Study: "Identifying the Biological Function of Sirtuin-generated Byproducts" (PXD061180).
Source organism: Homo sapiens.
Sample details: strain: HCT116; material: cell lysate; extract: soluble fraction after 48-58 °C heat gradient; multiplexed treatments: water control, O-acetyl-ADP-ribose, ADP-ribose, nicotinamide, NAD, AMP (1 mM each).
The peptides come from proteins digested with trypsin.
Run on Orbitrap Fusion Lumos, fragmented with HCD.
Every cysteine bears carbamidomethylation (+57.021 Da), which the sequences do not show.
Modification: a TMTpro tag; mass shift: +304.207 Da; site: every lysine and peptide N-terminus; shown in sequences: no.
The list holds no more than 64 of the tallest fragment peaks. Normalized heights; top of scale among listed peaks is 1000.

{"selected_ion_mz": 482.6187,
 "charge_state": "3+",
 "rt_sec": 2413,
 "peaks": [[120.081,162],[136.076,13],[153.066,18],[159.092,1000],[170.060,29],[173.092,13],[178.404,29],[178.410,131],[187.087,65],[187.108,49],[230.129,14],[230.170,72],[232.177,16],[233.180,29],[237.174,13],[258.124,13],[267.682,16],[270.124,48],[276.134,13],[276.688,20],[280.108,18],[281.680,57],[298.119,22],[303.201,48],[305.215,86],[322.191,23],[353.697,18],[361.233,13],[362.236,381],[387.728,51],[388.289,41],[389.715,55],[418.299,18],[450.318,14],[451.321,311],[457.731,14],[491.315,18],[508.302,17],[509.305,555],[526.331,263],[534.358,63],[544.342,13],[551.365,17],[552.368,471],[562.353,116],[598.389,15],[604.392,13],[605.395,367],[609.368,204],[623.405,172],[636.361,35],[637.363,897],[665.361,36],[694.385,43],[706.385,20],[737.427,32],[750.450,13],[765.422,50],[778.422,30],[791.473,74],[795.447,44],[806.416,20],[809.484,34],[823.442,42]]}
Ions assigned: y1+ = 451.321; y2+ = 552.368; y2++ = 276.688; y3+ = 623.405; y4+ = 809.484; b1+ = 362.236; b2+ = 509.305; b3+ = 637.363; b4+ = 823.442; y2-H2O+ = 534.358; y2-H2O++ = 267.682; y3-H2O+ = 605.395; y3-H2O++ = 303.201; y4-H2O+ = 791.473; b4-NH3+ = 806.416; a3+ = 609.368; a4+ = 795.447; int(AT) = 173.092; int(WA-CO) = 230.129; int(WA) = 258.124; int(FQ) = 276.134; imm. F = 120.081; imm. W = 159.092; tag ion = 305.215
Plausible peptides:
1) GFQWATK (near certain)
Modified residues: only the fixed ones | Elemental formula: C56[13C]14H106N12[15N]4O16 | Calculated monoisotopic mass: 1444.8324 Da | Precursor error: +1.3 ppm | Backbone bonds with an ion: 6 of 6 | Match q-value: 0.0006 | Protein's organism: Homo sapiens | Peptide ends: one end was not made by the enzyme | Order taken from the database: none